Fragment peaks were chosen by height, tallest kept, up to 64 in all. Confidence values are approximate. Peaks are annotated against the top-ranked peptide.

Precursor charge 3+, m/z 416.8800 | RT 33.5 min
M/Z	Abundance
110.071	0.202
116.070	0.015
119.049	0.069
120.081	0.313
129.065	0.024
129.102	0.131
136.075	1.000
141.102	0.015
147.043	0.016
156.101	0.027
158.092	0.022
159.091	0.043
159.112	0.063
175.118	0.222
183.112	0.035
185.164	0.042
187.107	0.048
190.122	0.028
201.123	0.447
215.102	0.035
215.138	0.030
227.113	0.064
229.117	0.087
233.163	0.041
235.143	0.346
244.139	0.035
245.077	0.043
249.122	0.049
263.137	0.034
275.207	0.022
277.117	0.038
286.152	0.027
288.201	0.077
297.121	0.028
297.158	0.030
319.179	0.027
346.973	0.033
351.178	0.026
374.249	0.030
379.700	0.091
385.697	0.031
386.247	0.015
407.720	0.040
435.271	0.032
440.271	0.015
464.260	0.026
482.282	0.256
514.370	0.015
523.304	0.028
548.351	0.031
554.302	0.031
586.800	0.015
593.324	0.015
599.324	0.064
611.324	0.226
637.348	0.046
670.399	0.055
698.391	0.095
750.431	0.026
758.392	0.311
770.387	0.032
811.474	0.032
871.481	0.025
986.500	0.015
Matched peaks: 136.08 = imm(Y); 201.12 = internal DI-CO; 235.14 = a2; 120.08 = imm(F); 758.39 = y6; 482.28 = y4; 611.32 = y5; 175.12 = y1; 110.07 = imm(H); 379.70 = y6^2; 229.12 = internal DI; 288.20 = y2; 249.12 = internal FE-CO; 187.11 = internal VD-CO; 277.12 = internal FE; 215.10 = internal VD; 263.14 = b2; 297.16 = y5-H2O^2; 871.48 = y7; 158.09 = y1-NH3; 986.50 = y8
What it could be:
1) YVDIFEGHLR (0.90)
Mods: none
Mass error: -9.4 ppm
Taxon: Homo sapiens
Order taken from the database: Y1-V2, G7-H8

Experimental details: Sample organism: Homo sapiens. Sample conditions: material: urine; clinical group: healthy; extract: protein fraction (ultrafiltration retentate, digested); fraction: fraction 7-9; method: LC-MS/MS, Q Exactive. Peptides were fragmented with HCD.